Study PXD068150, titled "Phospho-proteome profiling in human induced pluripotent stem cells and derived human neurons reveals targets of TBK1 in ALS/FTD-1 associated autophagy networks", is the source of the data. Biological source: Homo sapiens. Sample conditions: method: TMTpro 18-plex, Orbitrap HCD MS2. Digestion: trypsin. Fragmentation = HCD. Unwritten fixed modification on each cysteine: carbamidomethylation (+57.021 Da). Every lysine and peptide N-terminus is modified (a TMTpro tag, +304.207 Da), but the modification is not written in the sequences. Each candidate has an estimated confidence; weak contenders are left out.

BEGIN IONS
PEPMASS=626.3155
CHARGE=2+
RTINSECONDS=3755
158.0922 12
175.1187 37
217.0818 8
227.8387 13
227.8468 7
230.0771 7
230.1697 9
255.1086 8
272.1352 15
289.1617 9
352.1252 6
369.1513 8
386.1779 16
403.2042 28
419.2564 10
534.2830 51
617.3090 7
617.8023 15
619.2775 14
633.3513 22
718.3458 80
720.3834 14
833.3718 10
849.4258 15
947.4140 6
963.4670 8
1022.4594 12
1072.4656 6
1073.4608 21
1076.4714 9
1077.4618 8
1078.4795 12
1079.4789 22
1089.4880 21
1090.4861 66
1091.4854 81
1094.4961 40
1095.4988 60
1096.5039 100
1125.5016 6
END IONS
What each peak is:
| m/z | ion |
|---|---|
| 175.12 | y1+ +R |
| 289.16 | y2+ +N |
| 403.20 | y3+ +N |
| 619.28 | y5+ +SE |
| 718.35 | y6+ +V |
| 833.37 | y7+ +D |
| 419.26 | b1+ +N |
| 534.28 | b2+ +D |
| 633.35 | b3+ +V |
| 720.38 | b4+ +S |
| 849.43 | b5+ +E |
| 963.47 | b6+ +N |
| 158.09 | y1-NH3+ |
| 272.14 | y2-NH3+ |
| 386.18 | y3-NH3+ |
| 617.31 | precursor-H2O++ |
| 617.80 | precursor-NH3++ |
| 217.08 | internal SE |
Top hit: NDVSENNR
Assignment confidence: 0.99
PTMs: only the fixed ones
Explained intensity: 41%
Cleavages seen: 7 of 7
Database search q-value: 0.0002
Taxon: Homo sapiens
Measured neutral mass: 1250.616 Da